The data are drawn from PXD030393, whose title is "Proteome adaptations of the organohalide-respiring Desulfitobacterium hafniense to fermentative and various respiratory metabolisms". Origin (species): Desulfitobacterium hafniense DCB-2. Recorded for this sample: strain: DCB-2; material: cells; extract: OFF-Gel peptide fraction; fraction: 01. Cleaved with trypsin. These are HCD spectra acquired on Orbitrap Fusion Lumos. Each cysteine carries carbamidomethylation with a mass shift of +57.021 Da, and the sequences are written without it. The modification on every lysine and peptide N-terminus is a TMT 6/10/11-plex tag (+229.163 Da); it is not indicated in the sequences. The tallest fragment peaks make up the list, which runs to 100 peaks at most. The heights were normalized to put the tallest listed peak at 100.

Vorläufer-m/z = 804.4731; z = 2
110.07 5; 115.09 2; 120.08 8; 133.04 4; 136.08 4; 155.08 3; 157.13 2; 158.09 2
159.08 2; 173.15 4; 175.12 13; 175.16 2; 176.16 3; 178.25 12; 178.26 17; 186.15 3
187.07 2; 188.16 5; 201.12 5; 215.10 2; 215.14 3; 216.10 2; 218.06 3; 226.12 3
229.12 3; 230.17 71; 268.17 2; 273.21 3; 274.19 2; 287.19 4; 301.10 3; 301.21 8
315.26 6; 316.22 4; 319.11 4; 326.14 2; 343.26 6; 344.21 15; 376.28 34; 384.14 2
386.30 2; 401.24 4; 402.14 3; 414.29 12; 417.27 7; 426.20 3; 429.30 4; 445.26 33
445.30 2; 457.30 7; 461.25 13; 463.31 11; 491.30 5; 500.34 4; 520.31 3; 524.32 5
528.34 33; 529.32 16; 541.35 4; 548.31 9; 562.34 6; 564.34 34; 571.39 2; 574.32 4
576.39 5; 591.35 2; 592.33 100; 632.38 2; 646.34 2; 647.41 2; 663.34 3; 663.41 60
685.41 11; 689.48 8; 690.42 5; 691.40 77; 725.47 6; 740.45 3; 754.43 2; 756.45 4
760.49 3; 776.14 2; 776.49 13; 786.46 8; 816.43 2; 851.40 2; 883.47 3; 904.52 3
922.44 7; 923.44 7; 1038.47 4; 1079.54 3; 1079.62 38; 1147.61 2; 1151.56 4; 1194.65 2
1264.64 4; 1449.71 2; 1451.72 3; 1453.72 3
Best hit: AIDPQEALPGLVR 0.90
Mods: only the fixed ones
Elemental formula: C69[13C]4H123N18[15N]O21
Monoisotopic mass: 1606.9245 Da
Explained intensity: 21%
Bond coverage: 8 of 12
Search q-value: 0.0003
Source protein: Acetyl xylan esterase (Dhaf_0284, B8G0T3)
Matched peaks: 175.12 = y1 +R | 274.19 = y2 +V | 541.35 = y5 +PGL | 725.47 = y7 +AL | 1079.62 = y10 +PQE | 1194.65 = y11 +D | 301.21 = b1 +A | 414.29 = b2 +I | 529.32 = b3 +D | 754.43 = b5 +PQ | 883.47 = b6 +E | 158.09 = y1-NH3 | 524.32 = y5-NH3 | 273.21 = a1 | 386.30 = a2 | 230.17 = intact tag